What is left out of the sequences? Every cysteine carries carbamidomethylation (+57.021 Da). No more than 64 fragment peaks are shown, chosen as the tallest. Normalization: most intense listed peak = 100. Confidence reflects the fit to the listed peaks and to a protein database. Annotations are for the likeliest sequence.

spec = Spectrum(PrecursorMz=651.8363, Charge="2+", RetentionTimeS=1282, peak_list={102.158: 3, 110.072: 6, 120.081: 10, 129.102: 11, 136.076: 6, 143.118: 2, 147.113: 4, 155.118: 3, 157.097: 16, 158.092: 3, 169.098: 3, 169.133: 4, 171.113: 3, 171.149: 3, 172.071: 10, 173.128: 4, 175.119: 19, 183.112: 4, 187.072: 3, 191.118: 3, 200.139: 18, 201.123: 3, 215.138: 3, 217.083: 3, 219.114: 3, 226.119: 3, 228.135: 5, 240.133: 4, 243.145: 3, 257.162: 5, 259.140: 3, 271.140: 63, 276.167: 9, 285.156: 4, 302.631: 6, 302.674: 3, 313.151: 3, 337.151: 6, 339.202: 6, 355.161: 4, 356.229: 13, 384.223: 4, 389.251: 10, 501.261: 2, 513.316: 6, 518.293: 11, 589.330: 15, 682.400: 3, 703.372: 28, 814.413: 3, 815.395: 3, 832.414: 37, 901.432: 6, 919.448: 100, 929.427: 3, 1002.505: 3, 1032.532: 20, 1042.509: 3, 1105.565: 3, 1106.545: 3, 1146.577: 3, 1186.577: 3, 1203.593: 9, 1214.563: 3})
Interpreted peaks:
y1 175.119
y2 276.167
y3 389.251
y4 518.293
y5 589.330
y6 703.372
y7 832.414
y8 919.448
y9 1032.532
y10 1146.577
y11 1203.593
b2 157.097
b3 271.140
b4 384.223
y1-17 158.092
y2-17 259.140
y7-17 815.395
y8-18 901.432
y11-17 1186.577
a2 129.102
a3 243.145
a4 356.229
internal GN 172.071
internal LS-28 173.128
internal LS-18 183.112
internal NL-28 200.139
internal LS 201.123
internal IT 215.138
internal SE 217.083
internal NL 228.135
internal GNL 285.156
ID: VGNLSENAEITR
Confidence: confident, 99%
Lower-ranked matches: none close
Formula: C53H91N17O21; Precursor mass error: +0.4 ppm; Share of listed intensity explained: 78%; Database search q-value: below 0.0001; From protein: Far upstream fuse binding protein (A0A068Y9H3); Position in protein: 221-232; Species: Echinococcus multilocularis; Measured neutral mass: 1301.658 Da; Order taken from the database: none

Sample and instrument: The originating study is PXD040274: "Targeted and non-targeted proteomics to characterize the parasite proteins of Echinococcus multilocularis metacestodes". Sampled organism(s): Echinococcus multilocularis. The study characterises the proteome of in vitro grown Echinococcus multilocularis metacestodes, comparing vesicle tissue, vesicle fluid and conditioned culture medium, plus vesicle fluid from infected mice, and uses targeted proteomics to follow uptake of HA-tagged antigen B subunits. Experimental condition: material: metacestode vesicle tissue; method: nanoLC C18, Q Exactive, data-dependent label-free. Cleaved with trypsin. Fragmentation mode: HCD.